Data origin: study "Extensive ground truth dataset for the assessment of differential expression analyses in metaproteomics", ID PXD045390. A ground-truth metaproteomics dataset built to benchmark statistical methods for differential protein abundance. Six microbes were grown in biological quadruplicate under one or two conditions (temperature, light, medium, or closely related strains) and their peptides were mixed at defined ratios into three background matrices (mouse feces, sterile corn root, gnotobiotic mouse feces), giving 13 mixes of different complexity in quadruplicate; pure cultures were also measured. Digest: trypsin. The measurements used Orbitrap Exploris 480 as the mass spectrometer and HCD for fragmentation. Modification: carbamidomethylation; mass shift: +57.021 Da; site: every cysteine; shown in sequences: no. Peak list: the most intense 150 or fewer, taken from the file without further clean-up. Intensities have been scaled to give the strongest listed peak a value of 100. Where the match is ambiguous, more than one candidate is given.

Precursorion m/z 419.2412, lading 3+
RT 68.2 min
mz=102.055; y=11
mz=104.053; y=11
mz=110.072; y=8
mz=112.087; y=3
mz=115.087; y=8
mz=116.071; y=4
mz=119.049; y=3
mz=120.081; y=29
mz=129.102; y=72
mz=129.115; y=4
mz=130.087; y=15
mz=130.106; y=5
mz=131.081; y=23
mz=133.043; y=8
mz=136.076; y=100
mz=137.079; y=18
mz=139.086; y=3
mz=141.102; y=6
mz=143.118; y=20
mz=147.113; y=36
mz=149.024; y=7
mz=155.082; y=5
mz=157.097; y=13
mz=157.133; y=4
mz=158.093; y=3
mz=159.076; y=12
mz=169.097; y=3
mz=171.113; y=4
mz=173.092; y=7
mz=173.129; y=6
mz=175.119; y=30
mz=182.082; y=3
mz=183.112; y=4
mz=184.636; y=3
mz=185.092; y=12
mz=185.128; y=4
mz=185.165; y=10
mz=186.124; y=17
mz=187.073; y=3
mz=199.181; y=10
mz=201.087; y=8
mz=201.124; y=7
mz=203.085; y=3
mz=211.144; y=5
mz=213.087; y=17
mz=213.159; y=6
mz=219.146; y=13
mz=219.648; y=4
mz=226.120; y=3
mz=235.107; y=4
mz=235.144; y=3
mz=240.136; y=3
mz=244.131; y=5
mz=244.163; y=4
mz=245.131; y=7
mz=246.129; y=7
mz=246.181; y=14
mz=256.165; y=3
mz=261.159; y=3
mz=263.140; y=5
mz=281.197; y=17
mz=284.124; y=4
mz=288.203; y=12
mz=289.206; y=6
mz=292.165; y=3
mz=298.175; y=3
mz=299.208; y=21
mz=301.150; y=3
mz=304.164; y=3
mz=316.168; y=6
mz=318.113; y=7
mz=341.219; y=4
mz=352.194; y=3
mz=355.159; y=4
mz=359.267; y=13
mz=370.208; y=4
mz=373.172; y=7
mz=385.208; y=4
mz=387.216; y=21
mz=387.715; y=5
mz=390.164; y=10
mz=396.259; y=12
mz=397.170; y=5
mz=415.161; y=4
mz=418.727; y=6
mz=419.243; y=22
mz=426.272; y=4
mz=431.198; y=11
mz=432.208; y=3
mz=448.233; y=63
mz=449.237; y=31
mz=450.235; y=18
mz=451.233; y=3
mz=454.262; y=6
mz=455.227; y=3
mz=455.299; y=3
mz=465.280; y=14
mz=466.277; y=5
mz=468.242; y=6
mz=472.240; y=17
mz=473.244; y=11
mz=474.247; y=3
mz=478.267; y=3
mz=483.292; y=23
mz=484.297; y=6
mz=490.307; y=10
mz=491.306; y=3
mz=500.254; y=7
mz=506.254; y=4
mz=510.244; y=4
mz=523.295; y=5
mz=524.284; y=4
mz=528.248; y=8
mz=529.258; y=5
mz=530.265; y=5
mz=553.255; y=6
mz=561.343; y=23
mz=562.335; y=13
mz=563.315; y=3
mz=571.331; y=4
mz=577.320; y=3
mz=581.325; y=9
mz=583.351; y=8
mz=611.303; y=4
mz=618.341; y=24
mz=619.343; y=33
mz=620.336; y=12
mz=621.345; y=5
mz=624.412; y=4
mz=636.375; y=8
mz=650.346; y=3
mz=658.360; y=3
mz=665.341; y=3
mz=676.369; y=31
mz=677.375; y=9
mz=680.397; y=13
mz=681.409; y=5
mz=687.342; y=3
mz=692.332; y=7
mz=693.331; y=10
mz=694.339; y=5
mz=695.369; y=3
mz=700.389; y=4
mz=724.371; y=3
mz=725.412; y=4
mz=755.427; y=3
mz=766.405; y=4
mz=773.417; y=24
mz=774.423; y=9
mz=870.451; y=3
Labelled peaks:
mz,ion
147.113,y1 +K
246.181,y2 +V
359.267,y3 +L
490.307,y4 +M
561.343,y5 +A
676.369,y6 +D
773.417,y7 +P
387.216,y7++
186.124,b2 +GK
299.208,b3 +L
396.259,b4 +P
483.292,b5 +S
695.369,b7 +PD
766.405,b8 +A
129.102,y1-H2O
130.087,y1-NH3
658.360,y6-H2O
169.097,b2-NH3
281.197,b3-H2O
141.102,b3-H2O++
465.280,b5-H2O
562.335,b6-H2O
563.315,b6-NH3
455.299,a5
419.243,precursor+++
284.124,int(PDA)
298.175,int(LPS)
316.168,int(AML)
318.113,int(DAM)
397.170,int(PSPD)
415.161,int(PDAM)
426.272,int(KLPS)
431.198,int(DAML)
528.248,int(PDAML)
104.053,immonium M
130.106,y1-H2O iso1
387.715,y7++ iso1
484.297,b5 iso1
491.306,y4 iso1
677.375,y6 iso1
774.423,y7 iso1
Candidate peptides:
1. GKLPSPDAMLVK | 99%
Modified residues: none | Calculated mass: 1254.7006 Da | Precursor mass error: +0.9 ppm | Share of listed intensity explained: 35% | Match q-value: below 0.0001 | Residues whose order the peaks leave open: G1-K2
Further peaks fit a co-eluting peptide: DKEVYGICLR/3 at m/z 418.22, with y1 175.119, b2 244.131, y2 288.203, b3 373.172, y3 448.233, b4 472.240, y5 618.341